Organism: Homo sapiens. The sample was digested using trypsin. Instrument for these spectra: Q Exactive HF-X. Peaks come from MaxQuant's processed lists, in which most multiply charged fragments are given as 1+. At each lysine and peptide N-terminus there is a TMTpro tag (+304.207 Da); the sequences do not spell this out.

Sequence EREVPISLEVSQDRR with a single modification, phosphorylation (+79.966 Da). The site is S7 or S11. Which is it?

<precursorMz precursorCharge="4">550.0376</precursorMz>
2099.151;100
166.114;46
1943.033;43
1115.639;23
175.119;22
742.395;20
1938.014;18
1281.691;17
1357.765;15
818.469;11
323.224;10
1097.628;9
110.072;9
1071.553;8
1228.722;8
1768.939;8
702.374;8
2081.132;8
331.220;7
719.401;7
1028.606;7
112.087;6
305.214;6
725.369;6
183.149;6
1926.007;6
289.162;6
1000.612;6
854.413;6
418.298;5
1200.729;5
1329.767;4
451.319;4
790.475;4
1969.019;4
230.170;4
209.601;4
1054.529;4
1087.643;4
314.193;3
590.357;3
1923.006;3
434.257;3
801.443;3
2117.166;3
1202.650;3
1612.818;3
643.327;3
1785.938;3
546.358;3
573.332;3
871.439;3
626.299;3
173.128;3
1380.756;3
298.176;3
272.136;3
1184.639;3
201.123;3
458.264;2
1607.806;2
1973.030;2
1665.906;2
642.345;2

The fragment evidence, b7 at 1115.639, b8 at 1228.722 and b9 at 1357.765, agrees with S11 but not with S7. The site of modification is S11; the peptide is EREVPISLEVS(ph)QDRR.

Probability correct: 0.99
Explained peaks: [(112.09, "immonium R-NH3"), (166.11, "y2 2+"), (173.13, "internal IS-CO"), (175.12, "y1"), (201.12, "internal IS"), (272.14, "internal DR"), (298.18, "internal PIS"), (305.21, "intact tag"), (314.19, "y2-NH3"), (331.22, "y2"), (434.26, "b1"), (458.26, "b5 2+"), (573.33, "b2-NH3"), (590.36, "b2"), (643.33, "y5-H3PO4"), (702.37, "b3-NH3"), (719.40, "b3"), (742.40, "y6-H3PO4"), (790.48, "a4"), (801.44, "b4-NH3"), (818.47, "b4"), (871.44, "y7-H3PO4"), (1000.61, "a6"), (1028.61, "b6"), (1071.55, "y9-H3PO4"), (1087.64, "a7"), (1097.63, "b7-H2O"), (1115.64, "b7"), (1184.64, "y10-H3PO4"), (1200.73, "a8"), (1228.72, "b8"), (1281.69, "y11-H3PO4"), (1329.77, "a9"), (1357.77, "b9"), (1380.76, "y12-H3PO4"), (1665.91, "y14-H3PO4"), (1768.94, "b13-H3PO4")]